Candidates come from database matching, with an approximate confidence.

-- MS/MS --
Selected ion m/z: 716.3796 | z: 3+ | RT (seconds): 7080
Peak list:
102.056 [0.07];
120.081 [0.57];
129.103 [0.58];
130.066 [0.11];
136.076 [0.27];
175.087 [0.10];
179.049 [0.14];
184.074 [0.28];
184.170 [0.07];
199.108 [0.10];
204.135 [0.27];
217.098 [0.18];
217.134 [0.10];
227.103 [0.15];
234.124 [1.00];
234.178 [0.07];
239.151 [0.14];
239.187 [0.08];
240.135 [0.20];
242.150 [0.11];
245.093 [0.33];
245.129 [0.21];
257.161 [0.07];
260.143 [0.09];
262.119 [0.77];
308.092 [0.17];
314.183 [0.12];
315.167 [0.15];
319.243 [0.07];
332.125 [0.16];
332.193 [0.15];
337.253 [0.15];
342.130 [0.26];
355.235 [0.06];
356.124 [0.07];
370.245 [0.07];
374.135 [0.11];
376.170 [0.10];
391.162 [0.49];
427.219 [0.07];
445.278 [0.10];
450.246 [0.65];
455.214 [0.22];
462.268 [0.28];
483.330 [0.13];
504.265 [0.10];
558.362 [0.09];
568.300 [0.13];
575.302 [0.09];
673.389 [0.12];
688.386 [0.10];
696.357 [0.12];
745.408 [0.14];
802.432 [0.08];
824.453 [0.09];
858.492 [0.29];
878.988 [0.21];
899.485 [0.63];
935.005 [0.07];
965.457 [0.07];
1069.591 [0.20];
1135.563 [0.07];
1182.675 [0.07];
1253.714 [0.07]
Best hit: NFEPFMKAIGLPEDLIQKG
Estimated probability: 99%
Chemical formula: C99H155N23O28S | Precursor mass error: +1.7 ppm | Bonds covered: 13 of 18 | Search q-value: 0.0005
Fragment assignments:
102.056,imm. E
120.081,imm. F
199.108,internal EP-28
204.135,y2
217.134,internal PF-28
227.103,internal EP
234.124,a2
242.150,internal IQ
245.093,b2-17
245.129,internal PF
257.161,internal QK
260.143,internal MK
262.119,b2
314.183,y3-18
315.167,y3-17
332.193,y3
342.130,internal PED
355.235,internal LIQ
370.245,internal IQK
374.135,b3-17
376.170,internal PFM
391.162,b3
445.278,y4
450.246,y8^2
455.214,internal LPED
483.330,internal LIQK
504.265,internal PFMK
558.362,y5
568.300,internal PEDLI
575.302,internal PFMKA
673.389,y6
688.386,internal PFMKAI
696.357,internal PEDLIQ
802.432,y7
878.988,y16^2
899.485,y8
935.005,y17-17^2
965.457,b8
1069.591,y10
1135.563,b10
1182.675,y11
1253.714,y12

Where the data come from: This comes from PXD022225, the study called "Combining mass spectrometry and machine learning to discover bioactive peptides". Taxon: Mus musculus. The sample: material: liver; strain: C57BL/KS; genotype: Lepr db/+; health: lean control; time: age 15 weeks. The peptides under study were measured in the absence of a protease digestion step. These are HCD spectra.